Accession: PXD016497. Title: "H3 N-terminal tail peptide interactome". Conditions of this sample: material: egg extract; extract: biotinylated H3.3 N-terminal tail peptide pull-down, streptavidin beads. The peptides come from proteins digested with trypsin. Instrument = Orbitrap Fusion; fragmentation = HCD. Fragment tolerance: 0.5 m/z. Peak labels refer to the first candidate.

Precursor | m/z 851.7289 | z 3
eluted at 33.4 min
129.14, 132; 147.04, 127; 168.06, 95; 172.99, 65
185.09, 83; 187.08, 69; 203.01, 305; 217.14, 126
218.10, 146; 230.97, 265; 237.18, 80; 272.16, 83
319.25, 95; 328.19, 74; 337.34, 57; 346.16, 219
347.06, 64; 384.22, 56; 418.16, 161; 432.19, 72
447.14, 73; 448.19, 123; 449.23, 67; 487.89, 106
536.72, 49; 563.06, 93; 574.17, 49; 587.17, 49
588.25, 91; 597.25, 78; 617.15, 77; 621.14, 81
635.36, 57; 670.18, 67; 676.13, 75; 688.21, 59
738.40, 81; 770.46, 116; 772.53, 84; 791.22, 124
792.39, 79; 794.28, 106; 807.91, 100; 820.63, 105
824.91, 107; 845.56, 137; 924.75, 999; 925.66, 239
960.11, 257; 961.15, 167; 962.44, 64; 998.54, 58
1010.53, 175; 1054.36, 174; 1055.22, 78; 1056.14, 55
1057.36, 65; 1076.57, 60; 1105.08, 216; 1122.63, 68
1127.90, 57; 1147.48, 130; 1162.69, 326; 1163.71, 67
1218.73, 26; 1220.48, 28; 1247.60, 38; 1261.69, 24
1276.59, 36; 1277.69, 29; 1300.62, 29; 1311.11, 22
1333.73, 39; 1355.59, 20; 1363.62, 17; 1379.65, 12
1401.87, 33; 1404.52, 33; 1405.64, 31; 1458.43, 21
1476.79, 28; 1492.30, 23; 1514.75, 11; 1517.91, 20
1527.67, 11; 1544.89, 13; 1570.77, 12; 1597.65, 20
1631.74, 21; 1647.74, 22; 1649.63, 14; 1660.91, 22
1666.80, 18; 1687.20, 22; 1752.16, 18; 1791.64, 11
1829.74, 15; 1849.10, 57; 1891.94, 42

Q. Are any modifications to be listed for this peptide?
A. No, none to report.

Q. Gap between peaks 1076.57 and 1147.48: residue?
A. Peak-to-peak difference 70.91; matches alanine (A), residue mass 71.04.

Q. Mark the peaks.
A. y1-H2O 129.14; y1 147.04; a2 203.01; y2 218.10; b2 230.97; b3 346.16; b4 447.14; y4 448.19; y5 563.06; y11++ 574.17; b6-H2O 617.15; b7-H2O 688.21; y14++ 738.40; y7 791.22; y7 13C 792.39; y18++ 924.75; y19++ 960.11; y20++ 1010.53; y21++ 1054.36; y10 1076.57; y11 1147.48; y13 1404.52; y13 13C 1405.64; b17 1649.63

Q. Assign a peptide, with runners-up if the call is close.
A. TEDTSTAPSTSAEKADGIDIDTEAK 99%

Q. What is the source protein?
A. Histone-binding protein N1/N2 (P06180), residues 13 to 37; the same sequence is also encoded elsewhere (other genes: 3).

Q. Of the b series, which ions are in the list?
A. b2, b3, b4 and b17.

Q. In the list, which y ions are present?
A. y1, y2, y4, y5, y7, y10, y11, y13, y14, y18, y19, y20 and y21.

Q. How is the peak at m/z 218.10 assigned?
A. Ion: y2. m/z: 218.10. Corresponds to the last 2 residues (AK), charge 1+.